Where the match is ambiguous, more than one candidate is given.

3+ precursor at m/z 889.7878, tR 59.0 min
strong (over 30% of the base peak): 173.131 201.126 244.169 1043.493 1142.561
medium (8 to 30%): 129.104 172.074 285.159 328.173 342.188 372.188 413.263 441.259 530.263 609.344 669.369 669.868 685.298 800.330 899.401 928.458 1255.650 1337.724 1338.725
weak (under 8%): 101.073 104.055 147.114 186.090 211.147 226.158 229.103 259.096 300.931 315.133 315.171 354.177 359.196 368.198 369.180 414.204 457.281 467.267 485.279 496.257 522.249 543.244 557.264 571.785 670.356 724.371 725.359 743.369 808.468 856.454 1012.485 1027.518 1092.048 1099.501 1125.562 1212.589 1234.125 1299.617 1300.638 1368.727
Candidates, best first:
1. TVNGLEEIEEGQLLVN(+0.98)GFDLHDPK	0.99
Modified residues: deamidation on N16; Chemical formula: C117H183N29O42; Calculated monoisotopic mass: 2666.3075 Da; Precursor mass error: +12.7 ppm; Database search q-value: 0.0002; Order not shown by the fragments: T1-V2, E9-Q12, G17-F18
Fragment matches: 147.114: y1 | 244.169: y2 | 359.196: y3 | 496.257: y4 | 609.344: y5 | 724.371: y6 | 928.458: y8 | 1043.493: y9 | 522.249: y9²⁺ | 1142.561: y10 | 571.785: y10²⁺ | 1255.650: y11 | 1368.727: y12 | 1027.518: y18²⁺ | 1092.048: y19²⁺ | 1234.125: y22²⁺ | 201.126: b2 | 315.171: b3 | 372.188: b4 | 485.279: b5 | 743.369: b7 | 856.454: b8 | 1299.617: b12 | 1212.589: b22²⁺ | 129.104: y1-H2O | 226.158: y2-H2O | 354.177: b4-H2O | 467.267: b5-H2O | 725.359: b7-H2O | 173.131: a2 | 457.281: a5 | 172.074: internal NG | 186.090: internal GQ | 259.096: internal EE | 285.159: internal NGL | 315.133: internal EGQ | 414.204: internal NGLE | 101.073: immonium Q

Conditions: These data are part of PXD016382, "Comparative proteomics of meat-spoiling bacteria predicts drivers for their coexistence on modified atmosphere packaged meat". Conditions of this sample: material: bacterial cells; medium: meat simulation medium; time: exponential growth phase. The sample was digested using trypsin. Instrument: Q Exactive HF-X, HCD.